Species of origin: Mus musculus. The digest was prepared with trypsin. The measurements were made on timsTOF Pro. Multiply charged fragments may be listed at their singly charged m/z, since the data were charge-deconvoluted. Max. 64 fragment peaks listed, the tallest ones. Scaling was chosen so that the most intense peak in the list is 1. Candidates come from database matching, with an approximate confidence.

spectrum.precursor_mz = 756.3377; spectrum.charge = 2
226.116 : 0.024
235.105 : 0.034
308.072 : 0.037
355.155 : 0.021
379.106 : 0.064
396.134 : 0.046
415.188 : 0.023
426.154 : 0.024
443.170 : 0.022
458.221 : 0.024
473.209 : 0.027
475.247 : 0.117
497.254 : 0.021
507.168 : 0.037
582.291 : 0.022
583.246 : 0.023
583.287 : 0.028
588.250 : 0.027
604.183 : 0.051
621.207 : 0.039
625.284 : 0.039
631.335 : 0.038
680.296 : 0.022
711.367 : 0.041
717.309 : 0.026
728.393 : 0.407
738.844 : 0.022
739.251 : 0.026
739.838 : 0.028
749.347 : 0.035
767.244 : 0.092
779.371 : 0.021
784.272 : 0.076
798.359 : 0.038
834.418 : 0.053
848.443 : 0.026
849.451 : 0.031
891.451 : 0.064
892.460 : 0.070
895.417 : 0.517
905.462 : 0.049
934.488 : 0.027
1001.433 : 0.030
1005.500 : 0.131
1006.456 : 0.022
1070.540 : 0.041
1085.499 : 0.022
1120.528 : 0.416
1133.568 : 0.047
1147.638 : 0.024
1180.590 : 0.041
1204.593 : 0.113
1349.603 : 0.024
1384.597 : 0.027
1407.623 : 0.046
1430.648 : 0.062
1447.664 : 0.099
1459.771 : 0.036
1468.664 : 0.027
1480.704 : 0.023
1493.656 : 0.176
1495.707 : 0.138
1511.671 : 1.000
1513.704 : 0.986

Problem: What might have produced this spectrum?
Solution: {"C[+57.0215]M[+15.9949]AQNYPGVNVDK": "99%"}

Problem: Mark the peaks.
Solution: b2 = 308.07, b3 = 379.11, b4-CH4SO = 443.17, y4-NH3 = 458.22, y4 = 475.25, b4 = 507.17, b5-NH3 = 604.18, b5 = 621.21, y6 = 631.34, y7-NH3 = 711.37, y7 = 728.39, b6-NH3 = 767.24, b6 = 784.27, y8 = 891.45, y8 iso1 = 892.46, y9 = 1005.50, y10 = 1133.57, y11 = 1204.59

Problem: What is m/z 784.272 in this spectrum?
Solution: m/z: 784.272 | Ion: b6 | Description: the first 6 residues (CMAQNY), charge 1+

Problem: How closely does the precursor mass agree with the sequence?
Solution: With a calculated m/z of 756.3345, the error comes to +4.2 ppm.